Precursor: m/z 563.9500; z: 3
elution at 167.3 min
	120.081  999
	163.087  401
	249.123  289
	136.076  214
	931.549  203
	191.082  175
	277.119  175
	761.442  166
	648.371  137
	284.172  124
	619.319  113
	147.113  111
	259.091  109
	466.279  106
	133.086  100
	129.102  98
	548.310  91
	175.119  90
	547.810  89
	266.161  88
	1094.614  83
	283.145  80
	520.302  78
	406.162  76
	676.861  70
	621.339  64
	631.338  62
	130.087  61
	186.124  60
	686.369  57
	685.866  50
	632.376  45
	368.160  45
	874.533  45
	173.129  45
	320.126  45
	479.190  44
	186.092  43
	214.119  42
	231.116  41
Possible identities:
1) (carb)-FEEFYGLLQHVHK | 99%
PTMs: carbamylation on the N-terminus; Elemental formula: C80H112N20O21; Calculated monoisotopic mass: 1688.8311 Da; Cleavages seen: 10 of 12; Taxon: Homo sapiens; Order taken from the database: L8-Q9, H10-V11
Peaks accounted for: y1 +K 147.113, y2 +H 284.172, y4 +HV 520.302, y6 +LQ 761.442, y7 +L 874.533, y8 +G 931.549, y8^2 466.279, y9 +Y 1094.614, y9^2 547.810, y10^2 +F 621.339, y11^2 +E 685.866, b1 +(carb)-F 191.082, b2 +E 320.126, y1-H2O 129.102, y1-NH3 130.087, y2-H2O 266.161, y5-NH3 631.338, y11-H2O^2 676.861, a1 163.087, internal-EF-CO 249.123, internal-EE 259.091, internal-EF 277.119, internal-FYG 368.160, internal-EEF 406.162, immonium F 120.081, immonium Y 136.076, y9^2 13C 548.310, y11^2 13C 686.369

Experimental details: Sample from Homo sapiens. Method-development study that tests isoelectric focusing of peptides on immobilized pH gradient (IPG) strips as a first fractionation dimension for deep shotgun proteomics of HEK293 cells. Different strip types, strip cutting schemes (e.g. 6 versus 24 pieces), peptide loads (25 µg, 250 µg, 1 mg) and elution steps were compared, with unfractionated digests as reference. Sample details: run type: fraction series; strain: HEK293; material: cells; dose: 250 µg peptide; fraction: 04. Proteins were digested with trypsin. Fragment ions were generated by HCD.